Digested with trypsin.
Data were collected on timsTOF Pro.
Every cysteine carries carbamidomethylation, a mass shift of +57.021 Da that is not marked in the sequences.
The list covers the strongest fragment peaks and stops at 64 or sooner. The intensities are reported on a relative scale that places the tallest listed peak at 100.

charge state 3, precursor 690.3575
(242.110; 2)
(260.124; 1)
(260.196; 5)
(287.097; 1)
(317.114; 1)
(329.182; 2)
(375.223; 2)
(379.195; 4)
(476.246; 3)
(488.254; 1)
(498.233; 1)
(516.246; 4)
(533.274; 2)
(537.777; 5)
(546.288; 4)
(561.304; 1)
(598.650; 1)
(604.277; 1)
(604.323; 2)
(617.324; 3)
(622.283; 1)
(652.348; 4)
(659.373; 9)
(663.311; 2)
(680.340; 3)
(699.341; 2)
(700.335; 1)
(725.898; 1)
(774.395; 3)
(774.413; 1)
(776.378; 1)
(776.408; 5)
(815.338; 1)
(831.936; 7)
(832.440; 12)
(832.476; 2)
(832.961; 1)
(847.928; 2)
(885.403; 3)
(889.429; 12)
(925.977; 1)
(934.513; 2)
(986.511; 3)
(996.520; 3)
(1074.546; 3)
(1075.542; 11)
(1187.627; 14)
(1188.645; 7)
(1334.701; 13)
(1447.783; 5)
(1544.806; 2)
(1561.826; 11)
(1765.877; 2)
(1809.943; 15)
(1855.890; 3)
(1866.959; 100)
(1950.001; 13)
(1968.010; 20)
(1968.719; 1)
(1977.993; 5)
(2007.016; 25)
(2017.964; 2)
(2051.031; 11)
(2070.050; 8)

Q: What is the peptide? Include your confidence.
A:
#1 TTGFTNLFLGKDDLGNDIK: 99%

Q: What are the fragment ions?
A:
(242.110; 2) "b3-H2O"
(260.124; 1) "b3"
(260.196; 5) "y2"
(287.097; 1) "int. GND"
(317.114; 1) "?"
(329.182; 2) "int. TNL"
(375.223; 2) "y3"
(379.195; 4) "y7-NH3^2"
(476.246; 3) "?"
(488.254; 1) "?"
(498.233; 1) "?"
(516.246; 4) "?"
(533.274; 2) "?"
(537.777; 5) "y10^2"
(546.288; 4) "y5"
(561.304; 1) "?"
(598.650; 1) "?"
(604.277; 1) "b6-H2O"
(604.323; 2) "?"
(617.324; 3) "?"
(622.283; 1) "b6"
(652.348; 4) "?"
(659.373; 9) "y6"
(663.311; 2) "?"
(680.340; 3) "?"
(699.341; 2) "?"
(700.335; 1) "?"
(725.898; 1) "?"
(774.395; 3) "y7"
(774.413; 1) "?"
(776.378; 1) "?"
(776.408; 5) "?"
(815.338; 1) "?"
(831.936; 7) "y15^2"
(832.440; 12) "y15^2 M+1"
(832.476; 2) "?"
(832.961; 1) "?"
(847.928; 2) "b16^2"
(885.403; 3) "?"
(889.429; 12) "y8"
(925.977; 1) "?"
(934.513; 2) "?"
(986.511; 3) "?"
(996.520; 3) "?"
(1074.546; 3) "y10"
(1075.542; 11) "?"
(1187.627; 14) "y11"
(1188.645; 7) "?"
(1334.701; 13) "y12"
(1447.783; 5) "y13"
(1544.806; 2) "y14-NH3"
(1561.826; 11) "y14"
(1765.877; 2) "?"
(1809.943; 15) "y16"
(1855.890; 3) "?"
(1866.959; 100) "y17"
(1950.001; 13) "y18-H2O"
(1968.010; 20) "y18"
(1968.719; 1) "?"
(1977.993; 5) "?"
(2007.016; 25) "?"
(2017.964; 2) "?"
(2051.031; 11) "?"
(2070.050; 8) "?"

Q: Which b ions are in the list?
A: b3, b6 and b16.